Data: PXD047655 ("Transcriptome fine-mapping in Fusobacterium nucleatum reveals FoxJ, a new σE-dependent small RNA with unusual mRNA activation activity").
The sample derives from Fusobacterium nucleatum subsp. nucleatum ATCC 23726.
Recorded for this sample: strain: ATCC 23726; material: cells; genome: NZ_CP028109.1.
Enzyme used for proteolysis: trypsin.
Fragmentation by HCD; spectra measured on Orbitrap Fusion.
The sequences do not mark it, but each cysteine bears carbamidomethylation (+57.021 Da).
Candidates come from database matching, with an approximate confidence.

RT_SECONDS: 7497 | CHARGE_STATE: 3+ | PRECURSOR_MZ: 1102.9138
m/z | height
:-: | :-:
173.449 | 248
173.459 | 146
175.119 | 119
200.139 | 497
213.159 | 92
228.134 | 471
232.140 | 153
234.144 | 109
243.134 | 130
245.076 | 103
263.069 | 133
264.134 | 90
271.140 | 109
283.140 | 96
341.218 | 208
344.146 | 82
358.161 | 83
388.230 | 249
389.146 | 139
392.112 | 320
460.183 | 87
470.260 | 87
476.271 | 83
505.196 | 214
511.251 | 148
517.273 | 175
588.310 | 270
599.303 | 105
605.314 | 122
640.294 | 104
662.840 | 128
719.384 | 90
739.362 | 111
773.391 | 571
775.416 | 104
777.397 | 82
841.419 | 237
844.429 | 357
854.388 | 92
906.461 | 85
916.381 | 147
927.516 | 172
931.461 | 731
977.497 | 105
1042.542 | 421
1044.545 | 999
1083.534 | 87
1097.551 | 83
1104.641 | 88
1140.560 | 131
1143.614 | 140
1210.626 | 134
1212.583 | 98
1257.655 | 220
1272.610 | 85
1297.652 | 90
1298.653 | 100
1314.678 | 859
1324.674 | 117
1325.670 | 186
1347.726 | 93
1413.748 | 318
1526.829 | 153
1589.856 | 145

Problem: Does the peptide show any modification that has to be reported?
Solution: Yes, this peptide has deamidation on Q28.

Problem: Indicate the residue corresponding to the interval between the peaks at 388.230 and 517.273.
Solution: The spacing comes out at 129.043. That corresponds to glutamine (Q) with deamidation, residue mass 129.043.

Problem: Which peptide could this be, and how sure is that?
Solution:
1. NILEETKVDPANIDEVIVGNVLSAGQAQ(+0.98)GVGR | very high

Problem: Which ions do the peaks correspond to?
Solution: 175.119: y1+, 200.139: a2+, 213.159: int(VI), 228.134: b2+, 232.140: y2+, 243.134: int(LE), 245.076: int(DE), 271.140: int(VGN), 283.140: int(PAN), 341.218: b3+, 344.146: int(DEV), 358.161: int(IDE), 388.230: y4+, 470.260: b4+, 511.251: int(PANID), 517.273: y5+, 588.310: y6+, 599.303: b5+, 640.294: int(PANIDE), 662.840: b12++, 719.384: b13++, 773.391: y8+, 841.419: b15++, 844.429: y9+, 927.516: b8+, 931.461: y10+, 1042.542: b9+, 1044.545: y11+, 1143.614: y12+, 1210.626: b11+, 1257.655: y13+, 1297.652: y14-NH3+, 1298.653: y14-NH3+ 13C, 1314.678: y14+, 1324.674: b12+, 1325.670: b12+ 13C, 1413.748: y15+, 1526.829: y16+

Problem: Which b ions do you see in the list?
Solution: b2, b3, b4, b5, b8, b9, b11, b12, b13 and b15.